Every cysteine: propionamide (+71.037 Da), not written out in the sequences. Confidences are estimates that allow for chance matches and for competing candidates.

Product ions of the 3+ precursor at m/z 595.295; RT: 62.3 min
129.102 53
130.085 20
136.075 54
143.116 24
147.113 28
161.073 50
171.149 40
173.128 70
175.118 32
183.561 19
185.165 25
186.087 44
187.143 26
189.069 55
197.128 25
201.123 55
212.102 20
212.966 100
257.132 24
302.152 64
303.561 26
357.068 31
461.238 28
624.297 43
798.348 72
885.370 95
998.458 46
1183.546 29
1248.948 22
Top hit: GMLVTVGQLSCYDQAK
Reliability: 99%
Runners-up: -
Mods: only the fixed ones
Protein: Mitochondrial dicarboxylate carrier (SLC25A10, A0AAA9TQD3)
Protein's organism: Bos taurus
Measured neutral mass: 1782.863 Da
Residues the ladder does not order: G1-M2, V4-V6, G7-Q8, D13-A15
Peak identities:
y1 +K	147.113
y4 +DQA	461.238
y5 +Y	624.297
y6 +C	798.348
y7 +S	885.370
y8 +L	998.458
y10 +GQ	1183.546
b2 +GM	189.069
b3 +L	302.152
y1-H2O	129.102
y1-NH3	130.085
y2-NH3	201.123
a2	161.073
GQ internal	186.087
imm. Y	136.075

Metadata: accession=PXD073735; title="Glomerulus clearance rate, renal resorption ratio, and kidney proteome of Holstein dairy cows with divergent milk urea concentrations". The sample derives from Bos taurus. Sample details: strain: German Holstein; material: kidney cortex and medulla; medium: total mixed ration, 15% crude protein. The protease here was trypsin. Acquisition was done on Q Exactive HF.